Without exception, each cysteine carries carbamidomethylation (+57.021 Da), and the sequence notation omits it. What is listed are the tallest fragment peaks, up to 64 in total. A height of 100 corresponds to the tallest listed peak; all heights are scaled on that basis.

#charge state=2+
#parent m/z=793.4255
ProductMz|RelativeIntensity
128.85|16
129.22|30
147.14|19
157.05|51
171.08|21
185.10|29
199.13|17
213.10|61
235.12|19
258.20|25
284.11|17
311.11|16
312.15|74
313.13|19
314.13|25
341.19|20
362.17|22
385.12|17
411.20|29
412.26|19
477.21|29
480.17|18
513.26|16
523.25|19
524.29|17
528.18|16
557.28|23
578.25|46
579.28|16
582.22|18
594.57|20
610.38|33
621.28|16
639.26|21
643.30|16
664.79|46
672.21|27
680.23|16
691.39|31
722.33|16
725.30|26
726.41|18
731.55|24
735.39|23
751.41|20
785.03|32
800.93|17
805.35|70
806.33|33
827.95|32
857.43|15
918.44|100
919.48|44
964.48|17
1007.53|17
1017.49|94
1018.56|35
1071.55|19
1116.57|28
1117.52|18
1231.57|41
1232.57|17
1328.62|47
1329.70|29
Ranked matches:
  GVTPDVVLNLTDSQK (high)
Mods: none | Theoretical neutral mass: 1584.8359 Da | Explained intensity: 46% | Source protein: Carboxyl-terminal-processing protease (Tery_2406, Q112F0) | Position in protein: 379-393 | Order not shown by the fragments: G1-V2, S13-Q14
Assigned peaks: y1 147.14 | y3 362.17 | y4 477.21 | y5 578.25 | y6 691.39 | y7 805.35 | y8 918.44 | y9 1017.49 | y10 1116.57 | y11 1231.57 | y12 1328.62 | y12^2+ 664.79 | b2 157.05 | b3 258.20 | y5 iso1 579.28 | y7 iso1 806.33 | y8 iso1 919.48 | y9 iso1 1018.56 | y10 iso1 1117.52 | y11 iso1 1232.57 | y12 iso1 1329.70

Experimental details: In terms of species, the sample is from Trichodesmium erythraeum IMS101. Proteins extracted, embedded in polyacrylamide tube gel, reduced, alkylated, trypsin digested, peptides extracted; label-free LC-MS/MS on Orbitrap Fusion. Recorded for this sample: strain: IMS101. Digestion protease: trypsin. Source instrument: Orbitrap Fusion. The fragment scans are low resolution (about ±0.5 m/z).